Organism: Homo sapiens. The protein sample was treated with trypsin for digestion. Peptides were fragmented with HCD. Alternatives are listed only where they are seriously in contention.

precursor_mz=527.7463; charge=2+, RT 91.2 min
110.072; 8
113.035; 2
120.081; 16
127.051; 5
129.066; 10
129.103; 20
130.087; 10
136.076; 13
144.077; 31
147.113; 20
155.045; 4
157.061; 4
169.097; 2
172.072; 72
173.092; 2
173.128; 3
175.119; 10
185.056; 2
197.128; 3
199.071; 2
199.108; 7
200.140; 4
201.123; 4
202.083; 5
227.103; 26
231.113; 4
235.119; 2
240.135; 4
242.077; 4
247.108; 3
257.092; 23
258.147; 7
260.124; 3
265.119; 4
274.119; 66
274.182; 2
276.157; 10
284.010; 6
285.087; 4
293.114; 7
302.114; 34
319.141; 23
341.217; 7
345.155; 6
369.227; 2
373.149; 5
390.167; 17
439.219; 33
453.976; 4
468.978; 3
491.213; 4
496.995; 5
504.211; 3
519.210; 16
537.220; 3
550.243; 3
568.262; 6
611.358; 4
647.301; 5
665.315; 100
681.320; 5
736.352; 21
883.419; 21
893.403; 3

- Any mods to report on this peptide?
  Yes, this peptide carries carbamylation on the N-terminus.

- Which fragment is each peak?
  immonium F: 120.081
y1-H2O: 129.103
y1-NH3: 130.087
immonium Y: 136.076
a1: 144.077
y1: 147.113
int. AP: 169.097
b1: 172.072
int. PE-CO: 199.108
int. PE: 227.103
y2-H2O: 258.147
int. EY-CO: 265.119
y2: 276.157
int. EY: 293.114
b2-NH3: 302.114
b2: 319.141
b3-NH3: 373.149
int. PEY: 390.167
y3: 439.219
int. PEYE: 519.210
y4: 568.262
y5-H2O: 647.301
y5: 665.315
y6: 736.352
y7: 883.419

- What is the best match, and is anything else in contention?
  (carb)-QFAPEYEK
Posterior probability: 99%
Competing matches: none found